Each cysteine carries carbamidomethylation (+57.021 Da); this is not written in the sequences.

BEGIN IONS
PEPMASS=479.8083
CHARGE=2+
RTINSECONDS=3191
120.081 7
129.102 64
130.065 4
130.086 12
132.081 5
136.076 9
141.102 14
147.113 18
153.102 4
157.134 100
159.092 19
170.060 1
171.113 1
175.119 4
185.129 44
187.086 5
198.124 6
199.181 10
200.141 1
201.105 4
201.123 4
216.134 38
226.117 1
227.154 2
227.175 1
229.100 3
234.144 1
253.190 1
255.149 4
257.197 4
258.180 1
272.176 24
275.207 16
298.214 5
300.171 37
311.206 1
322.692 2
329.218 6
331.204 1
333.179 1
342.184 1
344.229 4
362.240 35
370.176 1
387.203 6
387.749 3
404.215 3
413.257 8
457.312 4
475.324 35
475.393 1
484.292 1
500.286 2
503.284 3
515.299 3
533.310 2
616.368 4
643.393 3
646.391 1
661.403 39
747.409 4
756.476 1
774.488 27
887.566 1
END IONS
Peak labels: 129.10 = y1-H2O, 130.09 = y1-NH3, 147.11 = y1, 157.13 = a2, 159.09 = imm. W, 185.13 = b2, 198.12 = int(SK-H2O), 199.18 = int(LL-CO), 201.12 = int(LS), 216.13 = int(SK), 227.18 = int(LL), 257.20 = y2-H2O, 258.18 = y2-NH3, 272.18 = int(LW-CO), 275.21 = y2, 298.21 = b3, 300.17 = int(LW), 311.21 = int(LSK-H2O), 322.69 = y5-NH3++, 329.22 = int(LSK), 331.20 = y5++, 344.23 = y3-H2O, 362.24 = y3, 387.20 = int(WLS), 387.75 = y6++, 413.26 = int(LLW), 457.31 = y4-H2O, 475.32 = y4, 484.29 = b4, 500.29 = int(LWLS), 515.30 = int(WLSK), 643.39 = y5-H2O, 661.40 = y5, 756.48 = y6-H2O, 774.49 = y6, 887.57 = y7
Candidate peptides:
1. ALLWLSKK (confident, 99%)
Modified residues: none
Chemical formula: C47H79N11O10
Intensity explained: 86%
Bonds covered: 7 of 7
Measured neutral mass: 957.602 Da

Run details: Protein cleavage by trypsin. Measurements were performed with Q Exactive as the instrument.